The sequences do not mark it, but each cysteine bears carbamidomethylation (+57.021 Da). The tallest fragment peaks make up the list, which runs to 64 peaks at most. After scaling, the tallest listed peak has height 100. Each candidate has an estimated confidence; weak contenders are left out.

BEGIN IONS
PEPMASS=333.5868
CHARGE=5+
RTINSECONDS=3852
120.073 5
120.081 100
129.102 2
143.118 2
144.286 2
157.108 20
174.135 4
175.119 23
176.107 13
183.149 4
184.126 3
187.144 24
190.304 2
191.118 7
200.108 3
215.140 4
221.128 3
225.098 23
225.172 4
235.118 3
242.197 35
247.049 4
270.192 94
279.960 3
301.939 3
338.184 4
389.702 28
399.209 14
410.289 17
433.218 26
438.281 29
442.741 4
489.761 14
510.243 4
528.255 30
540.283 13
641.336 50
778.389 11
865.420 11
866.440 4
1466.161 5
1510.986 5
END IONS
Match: RLPAFTLSHLESHR
P(correct): 99%
Error: +1.3 ppm
Explained intensity: 88%
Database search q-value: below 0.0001
Protein match: BOS complex subunit NCLN (Ncln, Q8VCM8)
Protein positions: 379-392
Taxon: Mus musculus
Order not shown by the fragments: R1-L2, S12-H13
Ion assignments:
mz,ion
120.081,F immonium
270.192,b2+
641.336,y5+
242.197,a2+
528.255,y4+
438.281,b4+
389.702,y6++
433.218,y7++
187.144,internal TL-CO
225.098,internal SH
175.119,y1+
157.108,y1-H2O+
410.289,a4+
489.761,y8++
399.209,y3+
540.283,y9++
865.420,y7+
778.389,y6+
510.243,y4-H2O+
338.184,internal LSH
215.140,internal TL
200.108,y3++
184.126,b3++

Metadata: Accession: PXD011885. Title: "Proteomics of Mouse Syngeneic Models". The specimen is from Mus musculus. The sample: strain: 4T1; tumor type: breast cancer; extract: membrane-enriched fraction. The enzyme used for digestion was trypsin. Peptides were fragmented with HCD and the spectra were recorded on Q Exactive.